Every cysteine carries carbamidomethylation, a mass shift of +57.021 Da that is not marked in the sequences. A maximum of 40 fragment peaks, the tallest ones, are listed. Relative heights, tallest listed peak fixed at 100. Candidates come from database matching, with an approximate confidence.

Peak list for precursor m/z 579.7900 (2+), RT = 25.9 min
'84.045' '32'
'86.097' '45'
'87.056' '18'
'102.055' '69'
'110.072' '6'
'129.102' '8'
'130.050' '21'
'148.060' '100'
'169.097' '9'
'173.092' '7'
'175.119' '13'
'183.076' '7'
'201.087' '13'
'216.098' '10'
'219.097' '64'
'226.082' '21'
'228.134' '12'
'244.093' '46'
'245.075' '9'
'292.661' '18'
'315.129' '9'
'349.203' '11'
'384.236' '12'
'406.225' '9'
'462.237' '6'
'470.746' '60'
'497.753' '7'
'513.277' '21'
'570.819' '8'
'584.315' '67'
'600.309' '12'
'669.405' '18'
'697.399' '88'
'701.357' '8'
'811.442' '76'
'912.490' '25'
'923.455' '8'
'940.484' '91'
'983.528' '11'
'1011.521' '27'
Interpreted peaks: y1+ +E 148.060 | y2+ +A 219.097 | b3+ +RVQ 384.236 | b4+ +E 513.277 | b5+ +A 584.315 | b5++ 292.661 | b6+ +L 697.399 | b6++ 349.203 | b7+ +N 811.442 | b7++ 406.225 | b8+ +E 940.484 | b8++ 470.746 | b9+ +A 1011.521 | y1-H2O+ 130.050 | y2-H2O+ 201.087 | b8-NH3+ 923.455 | b8-NH3++ 462.237 | b9-NH3++ 497.753 | a6+ 669.405 | a8+ 912.490 | a9+ 983.528 | NE-CO internal 216.098 | NE-H2O internal 226.082 | VQ internal 228.134 | NE internal 244.093 | NEA internal 315.129 | imm(E-H2O) 84.045 | imm(L/I) 86.097 | imm(N) 87.056 | imm(E) 102.055
Proposed peptides:
  RVQEALNEAE 99%
Mods: none
Monoisotopic mass: 1157.5677 Da
Precursor mass error: -1.9 ppm
Share of listed intensity explained: 92%
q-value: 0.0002
Residues the ladder does not order: R1-Q3

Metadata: The analysed material came from Methylocystis hydrogenophila. Experimental condition: strain: SC2; material: cells. Digestion protease: trypsin. The data come from Q Exactive.